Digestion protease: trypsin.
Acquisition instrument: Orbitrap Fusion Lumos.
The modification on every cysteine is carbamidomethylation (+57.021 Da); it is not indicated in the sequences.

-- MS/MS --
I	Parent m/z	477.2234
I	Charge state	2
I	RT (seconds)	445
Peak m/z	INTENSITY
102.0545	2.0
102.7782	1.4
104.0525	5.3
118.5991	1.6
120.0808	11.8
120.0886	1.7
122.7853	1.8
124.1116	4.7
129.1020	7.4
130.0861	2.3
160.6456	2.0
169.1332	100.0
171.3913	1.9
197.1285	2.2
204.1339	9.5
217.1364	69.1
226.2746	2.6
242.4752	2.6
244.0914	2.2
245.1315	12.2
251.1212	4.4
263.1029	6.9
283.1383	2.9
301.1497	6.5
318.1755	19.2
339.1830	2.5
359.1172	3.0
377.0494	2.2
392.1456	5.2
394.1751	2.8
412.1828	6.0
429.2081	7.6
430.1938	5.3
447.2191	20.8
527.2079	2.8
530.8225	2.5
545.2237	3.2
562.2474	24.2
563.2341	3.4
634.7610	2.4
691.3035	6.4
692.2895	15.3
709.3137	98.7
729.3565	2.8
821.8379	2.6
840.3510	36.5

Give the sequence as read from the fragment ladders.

Given a precursor m/z of 477.2234 and a charge of 2+, the neutral mass equals 952.432 Da.

Reading from the C-terminal end, the y series starts at water plus a proton (19.018):
y2 204.1339: +185.1161 = a gap consistent with G + K
y3 318.1755: +114.0416 = N
y4 447.2191: +129.0436 = E
y5 562.2474: +115.0283 = D
y6 709.3137: +147.0663 = F
y7 840.3510: +131.0373 = M
Remaining mass between the last y ion and MH+: 113.09 = L/I

What the steps support is LMFDEN<gap 185.1161>; they leave the rest open. L = Leu or Ile.

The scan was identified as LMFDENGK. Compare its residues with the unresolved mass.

Gap 185.1161 -> GK (185.116)
Whole peptide: calculated 952.432 Da, measured 952.432.

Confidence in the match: very strong
Annotated peaks:
* 102.0545 = immonium E
* 104.0525 = immonium M
* 120.0808 = immonium F
* 129.1020 = y1-H2O
* 130.0861 = y1-NH3
* 204.1339 = y2
* 217.1364 = a2
* 244.0914 = internal-EN
* 245.1315 = b2
* 263.1029 = internal-FD
* 301.1497 = y3-NH3
* 318.1755 = y3
* 359.1172 = internal-DEN
* 392.1456 = internal-FDE
* 429.2081 = y4-H2O
* 430.1938 = y4-NH3
* 447.2191 = y4
* 545.2237 = y5-NH3
* 562.2474 = y5
* 691.3035 = y6-H2O
* 692.2895 = y6-NH3
* 709.3137 = y6
* 840.3510 = y7